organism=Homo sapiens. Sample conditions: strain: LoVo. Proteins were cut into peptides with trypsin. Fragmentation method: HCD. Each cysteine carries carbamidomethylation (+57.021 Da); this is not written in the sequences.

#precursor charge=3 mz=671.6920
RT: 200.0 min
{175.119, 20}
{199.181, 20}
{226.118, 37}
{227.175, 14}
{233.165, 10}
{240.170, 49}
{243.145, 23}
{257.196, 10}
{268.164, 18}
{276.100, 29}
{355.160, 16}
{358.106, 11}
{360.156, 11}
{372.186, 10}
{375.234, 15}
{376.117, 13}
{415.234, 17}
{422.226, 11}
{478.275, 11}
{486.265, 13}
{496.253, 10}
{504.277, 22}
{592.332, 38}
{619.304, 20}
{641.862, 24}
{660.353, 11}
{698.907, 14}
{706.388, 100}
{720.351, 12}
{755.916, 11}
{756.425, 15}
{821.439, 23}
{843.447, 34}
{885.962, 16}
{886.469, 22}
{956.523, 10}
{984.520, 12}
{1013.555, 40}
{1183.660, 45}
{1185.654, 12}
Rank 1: (carb)-AKEMDLVGLGLHPLFSSR
Estimated probability: 99%
Alternatives: none close
Modifications: carbamylation on the N-terminus | Calculated monoisotopic mass: 2012.0513 Da | Mass error: +1.4 ppm | Cleavages seen: 11 of 17 | Protein's organism: Homo sapiens | Stretches of unproven order: A1-K2, D5-L6, G8-L9, P13-L14, F15-S17
Explained peaks:
706.388  y6
1183.660  y11
1013.555  y9
592.332  y11^2
226.118  b2-NH3
843.447  y7
641.862  y12^2
821.439  y15^2
243.145  b2
886.469  y16^2 isotope
175.119  y1
355.160  b3-NH3
885.962  y16^2
756.425  y14^2 isotope
376.117  internal EMD
755.916  y14^2
422.226  y7^2
360.156  internal MDL
358.106  internal EMD-H2O
496.253  y4
372.186  b3
956.523  y8